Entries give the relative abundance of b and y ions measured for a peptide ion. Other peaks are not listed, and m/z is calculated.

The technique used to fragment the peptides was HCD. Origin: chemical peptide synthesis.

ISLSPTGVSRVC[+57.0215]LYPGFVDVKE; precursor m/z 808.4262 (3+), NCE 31
148.060 = 2 y1
201.123 = 100 b2
276.155 = 81 y2
314.207 = 11 b3
375.224 = 51 y3
401.239 = 26 b4
445.735 = 15 y8++
490.251 = 24 y4
527.266 = 2 y9++
589.319 = 12 y5
599.340 = 2 b6
629.335 = 1 b12++
685.877 = 1 b13++
736.388 = 5 y6
767.408 = 4 b14++
791.408 = 1 y13++
793.409 = 8 y7
834.924 = 6 y14++
884.459 = 4 y15++
890.462 = 71 y8
912.969 = 16 y16++
963.493 = 18 y17++
1012.019 = 98 y18++
1053.525 = 12 y9
1055.536 = 52 y19++
1112.078 = 22 y20++
1155.594 = 25 y21++
1166.609 = 3 y10
1257.662 = 3 b12
1326.640 = 2 y11
1370.746 = 2 b13
1533.809 = 10 b14

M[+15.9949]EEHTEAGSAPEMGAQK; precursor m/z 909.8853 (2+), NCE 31
277.085 = 25 b2
403.230 = 56 y4
534.270 = 58 y5
543.187 = 31 b4
707.325 = 24 y14++
760.366 = 100 y7
773.277 = 41 b6
844.314 = 36 b7
975.456 = 71 y10
1046.494 = 48 y11
1059.405 = 43 b10
1175.536 = 43 y12
1276.584 = 62 y13
1413.643 = 30 y14

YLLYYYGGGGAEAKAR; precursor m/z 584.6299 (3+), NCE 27
175.119 = 2 y1
246.156 = 2 y2
277.155 = 95 b2
351.698 = 1 y7++
374.251 = 2 y3
380.209 = 3 y8++
390.239 = 21 b3
408.720 = 8 y9++
437.230 = 29 y10++
445.288 = 5 y4
518.762 = 60 y11++
553.302 = 4 b4
574.331 = 6 y5
600.294 = 87 y12++
645.368 = 2 y6
681.826 = 83 y13++
702.389 = 5 y7
716.365 = 2 b5
738.367 = 100 y14++
759.411 = 8 y8
794.910 = 11 y15++
816.432 = 13 y9
873.454 = 46 y10
1036.517 = 25 y11
1199.580 = 8 y12

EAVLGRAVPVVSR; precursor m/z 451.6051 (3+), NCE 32
175.119 = 11 y1
201.087 = 10 b2
262.151 = 5 y2
279.174 = 24 y5++
300.155 = 2 b3
361.219 = 31 y3
442.277 = 1 y8++
460.288 = 23 y4
470.261 = 1 b5
470.788 = 41 y9++
527.330 = 53 y10++
557.341 = 100 y5
576.864 = 40 y11++
612.383 = 11 y12++
626.362 = 1 b6
656.409 = 2 y6
697.399 = 4 b7
727.446 = 4 y7
796.468 = 3 b8

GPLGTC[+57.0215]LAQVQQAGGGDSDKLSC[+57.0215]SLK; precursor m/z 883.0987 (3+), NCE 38
147.113 = 27 y1
155.081 = 100 b2
260.197 = 15 y2
268.166 = 23 b3
325.187 = 11 b4
347.229 = 15 y3
426.235 = 14 b5
507.260 = 20 y4
519.268 = 8 y9++
586.265 = 10 b6
594.292 = 58 y5
605.293 = 4 y11++
633.803 = 4 y12++
662.314 = 9 y13++
697.833 = 7 y14++
699.349 = 16 b7
707.376 = 35 y6
770.387 = 14 b8
835.471 = 31 y7
898.445 = 22 b9
950.498 = 9 y8
997.514 = 9 b10
1037.530 = 22 y9
1125.572 = 6 b11
1152.557 = 5 y10
1209.578 = 8 y11
1266.599 = 17 y12
1323.621 = 41 y13
1394.658 = 28 y14
1522.717 = 5 y15
1749.844 = 4 y17

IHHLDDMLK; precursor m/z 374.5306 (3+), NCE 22
147.113 = 16 y1
194.608 = 2 b3++
196.122 = 1 y3++
251.150 = 6 b2
253.636 = 1 y4++
260.197 = 6 y2
308.664 = 12 b5++
311.149 = 1 y5++
366.177 = 19 b6++
367.691 = 5 y6++
388.209 = 19 b3
391.237 = 8 y3
431.697 = 6 b7++
436.221 = 19 y7++
488.239 = 3 b8++
501.293 = 1 b4
504.750 = 100 y8++
506.264 = 11 y4
616.320 = 1 b5
621.291 = 12 y5
731.347 = 7 b6
734.375 = 7 y6
862.388 = 12 b7
871.434 = 3 y7

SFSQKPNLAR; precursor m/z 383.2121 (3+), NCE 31
175.119 = 8 y1
235.108 = 6 b2
246.156 = 4 y2
285.672 = 3 y5++
322.140 = 1 b3
349.719 = 13 y6++
359.240 = 3 y3
413.748 = 1 y7++
457.264 = 16 y8++
473.283 = 4 y4
530.799 = 1 y9++
570.336 = 100 y5
698.431 = 22 y6
826.489 = 1 y7

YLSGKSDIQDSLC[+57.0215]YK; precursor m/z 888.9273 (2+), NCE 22
147.113 = 7 y1
277.155 = 16 b2
310.176 = 18 y2
364.187 = 9 b3
421.208 = 3 b4
470.207 = 24 y3
549.303 = 29 b5
583.291 = 6 y4
636.335 = 7 b6
670.323 = 37 y5
678.827 = 4 y11++
707.338 = 19 y12++
734.343 = 4 b13++
750.854 = 100 y13++
751.362 = 84 b7
785.350 = 12 y6
807.396 = 13 y14++
815.875 = 6 b14++
864.446 = 18 b8
913.408 = 22 y7
992.505 = 10 b9
1026.492 = 16 y8
1107.532 = 31 b10
1141.519 = 12 y9
1228.551 = 50 y10
1307.648 = 9 b12
1467.678 = 7 b13
1500.700 = 13 y13
1630.742 = 3 b14